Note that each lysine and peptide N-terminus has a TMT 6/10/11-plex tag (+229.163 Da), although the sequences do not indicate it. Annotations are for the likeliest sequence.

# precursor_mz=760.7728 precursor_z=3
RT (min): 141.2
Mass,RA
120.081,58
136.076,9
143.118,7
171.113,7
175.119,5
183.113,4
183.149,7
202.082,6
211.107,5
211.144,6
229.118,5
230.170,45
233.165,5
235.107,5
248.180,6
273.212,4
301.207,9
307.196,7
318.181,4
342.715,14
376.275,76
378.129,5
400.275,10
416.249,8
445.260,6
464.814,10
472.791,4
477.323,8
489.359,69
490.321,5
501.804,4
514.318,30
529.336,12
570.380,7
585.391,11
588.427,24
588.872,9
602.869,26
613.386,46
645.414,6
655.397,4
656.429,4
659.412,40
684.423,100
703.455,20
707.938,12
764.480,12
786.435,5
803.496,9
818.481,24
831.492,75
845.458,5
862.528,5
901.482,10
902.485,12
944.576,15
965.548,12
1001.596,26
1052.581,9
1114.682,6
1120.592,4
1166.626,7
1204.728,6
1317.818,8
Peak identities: 376.28 (y(1) +K) | 489.36 (y(2) +L) | 588.43 (y(3) +V) | 703.46 (y(4) +D) | 818.48 (y(5) +D) | 965.55 (y(6) +F) | 1052.58 (y(7) +S) | 1166.63 (y(8) +N) | 301.21 (b(1) +A) | 400.28 (b(2) +V) | 514.32 (b(3) +N) | 613.39 (b(4) +V) | 684.42 (b(5) +A) | 831.49 (b(6) +F) | 944.58 (b(7) +I) | 1001.60 (b(8) +G) | 1114.68 (b(9) +L) | 273.21 (a(1)) | 585.39 (a(4)) | 656.43 (a(5)) | 803.50 (a(6)) | 143.12 (int(VA-28)) | 171.11 (int(VA)) | 202.08 (int(NS)) | 235.11 (int(SF)) | 318.18 (int(VAF)) | 378.13 (int(FDD)) | 120.08 (immonium F) | 230.17 (cleaved tag)
Proposed peptide: AVNVAFIGLNSFDDVLK, 0.99
Modified residues: only the fixed ones
Chemical formula: C100[13C]8H172N22[15N]2O29
Calculated monoisotopic mass: 2279.2931 Da
Mass error: +1.5 ppm
Share of listed intensity explained: 70%
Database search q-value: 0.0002
Measured neutral mass: 2279.297 Da
Order not shown by the fragments: none

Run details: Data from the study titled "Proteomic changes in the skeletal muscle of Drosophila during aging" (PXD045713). Organism: Drosophila melanogaster. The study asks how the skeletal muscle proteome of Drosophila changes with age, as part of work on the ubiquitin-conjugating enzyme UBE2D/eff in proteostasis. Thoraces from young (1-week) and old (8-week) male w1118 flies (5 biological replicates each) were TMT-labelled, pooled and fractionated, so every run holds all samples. Digest: trypsin. Spectra from Orbitrap Fusion, fragmentation method HCD.